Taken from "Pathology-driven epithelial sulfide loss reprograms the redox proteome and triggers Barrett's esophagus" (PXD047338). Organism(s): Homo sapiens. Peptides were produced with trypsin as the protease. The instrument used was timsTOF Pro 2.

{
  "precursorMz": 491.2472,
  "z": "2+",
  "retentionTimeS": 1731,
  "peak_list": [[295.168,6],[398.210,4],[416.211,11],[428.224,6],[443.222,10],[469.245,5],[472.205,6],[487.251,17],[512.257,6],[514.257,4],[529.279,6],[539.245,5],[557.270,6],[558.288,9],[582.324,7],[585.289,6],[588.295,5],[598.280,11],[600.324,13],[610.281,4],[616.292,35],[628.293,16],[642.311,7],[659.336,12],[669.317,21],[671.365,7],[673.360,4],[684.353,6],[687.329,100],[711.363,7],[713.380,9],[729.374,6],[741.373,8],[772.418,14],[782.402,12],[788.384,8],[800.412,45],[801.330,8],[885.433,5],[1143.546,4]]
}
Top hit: SKAEAEALY
Est. probability: 0.99
Intensity explained: 61%
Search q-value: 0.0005
Termini: one end was not made by the enzyme
Residues whose order the peaks leave open: S1-E4
What each peak is: y2 at 295.168, b4 at 416.211, b5 at 487.251, b6 at 616.292, b7 at 687.329, b8 at 800.412, b5-H2O at 469.245, b6-H2O at 598.280, b7-H2O at 669.317, b8-H2O at 782.402, a6 at 588.295, a7 at 659.336, a8 at 772.418